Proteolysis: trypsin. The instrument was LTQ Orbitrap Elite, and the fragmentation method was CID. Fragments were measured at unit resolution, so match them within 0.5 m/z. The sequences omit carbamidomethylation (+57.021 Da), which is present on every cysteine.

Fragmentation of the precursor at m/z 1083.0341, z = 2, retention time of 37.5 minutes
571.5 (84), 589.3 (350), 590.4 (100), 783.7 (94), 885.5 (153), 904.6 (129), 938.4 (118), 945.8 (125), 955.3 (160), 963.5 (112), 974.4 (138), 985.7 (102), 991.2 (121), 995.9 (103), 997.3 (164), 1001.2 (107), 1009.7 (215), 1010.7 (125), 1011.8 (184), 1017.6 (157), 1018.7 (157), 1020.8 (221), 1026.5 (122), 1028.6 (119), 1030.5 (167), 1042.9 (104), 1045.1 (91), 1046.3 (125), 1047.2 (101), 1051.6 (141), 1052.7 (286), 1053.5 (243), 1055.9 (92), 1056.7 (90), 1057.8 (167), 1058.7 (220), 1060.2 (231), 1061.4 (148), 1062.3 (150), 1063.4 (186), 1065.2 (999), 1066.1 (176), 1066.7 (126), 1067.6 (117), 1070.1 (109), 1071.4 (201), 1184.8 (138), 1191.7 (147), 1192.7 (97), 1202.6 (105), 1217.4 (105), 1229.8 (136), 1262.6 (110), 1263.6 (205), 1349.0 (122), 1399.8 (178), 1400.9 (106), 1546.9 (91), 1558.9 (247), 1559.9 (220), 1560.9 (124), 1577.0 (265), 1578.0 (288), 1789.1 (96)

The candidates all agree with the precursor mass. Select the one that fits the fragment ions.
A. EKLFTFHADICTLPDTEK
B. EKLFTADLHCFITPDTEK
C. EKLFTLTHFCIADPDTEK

Final answer: A, EKLFTFHADICTLPDTEK. b and y ions with a match: 13 for A, 8 for B and 7 for C.

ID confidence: 99%
Fragment assignments: 589.3 -> y5 | 963.5 -> y8 | 1191.7 -> y10 | 1262.6 -> y11 | 1399.8 -> y12 | 1546.9 -> y13 | 1018.7 -> y17^2+ | 974.4 -> b8 | 1202.6 -> b10 | 1577.0 -> b13 | 1789.1 -> b15 | 571.5 -> y5-18 | 885.5 -> b7-18 | 1184.8 -> b10-18 | 1558.9 -> b13-18 | 590.4 -> y5 isotope | 1192.7 -> y10 isotope | 1400.9 -> y12 isotope | 1578.0 -> b13 isotope